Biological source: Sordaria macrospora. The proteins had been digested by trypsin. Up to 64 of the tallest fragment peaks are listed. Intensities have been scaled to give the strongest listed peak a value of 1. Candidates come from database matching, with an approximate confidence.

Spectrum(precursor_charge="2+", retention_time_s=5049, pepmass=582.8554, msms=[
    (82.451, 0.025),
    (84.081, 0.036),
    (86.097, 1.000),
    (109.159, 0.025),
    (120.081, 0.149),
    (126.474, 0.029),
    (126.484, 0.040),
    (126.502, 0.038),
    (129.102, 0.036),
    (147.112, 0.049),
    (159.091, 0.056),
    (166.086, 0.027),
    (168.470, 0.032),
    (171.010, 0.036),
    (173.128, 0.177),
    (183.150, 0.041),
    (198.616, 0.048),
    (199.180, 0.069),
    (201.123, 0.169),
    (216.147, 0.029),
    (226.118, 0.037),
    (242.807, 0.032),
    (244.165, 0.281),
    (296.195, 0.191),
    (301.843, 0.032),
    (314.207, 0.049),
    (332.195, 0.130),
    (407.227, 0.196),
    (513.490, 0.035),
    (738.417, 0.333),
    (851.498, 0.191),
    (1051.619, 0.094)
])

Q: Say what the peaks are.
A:
y1 +K: 147.112
y2 +P: 244.165
y3 +Y: 407.227
y6 +AFI: 738.417
y7 +I: 851.498
y9 +SL: 1051.619
b2 +IS: 201.123
b3 +L: 314.207
y1-H2O: 129.102
b3-H2O: 296.195
a2: 173.128
int IAF: 332.195
imm(K-NH3): 84.081
imm(L/I): 86.097
imm(F): 120.081

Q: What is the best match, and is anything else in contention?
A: ISLIAFIYPK 99%

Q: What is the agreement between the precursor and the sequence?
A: Taking 582.8550 as the calculated m/z, the error equals +0.7 ppm.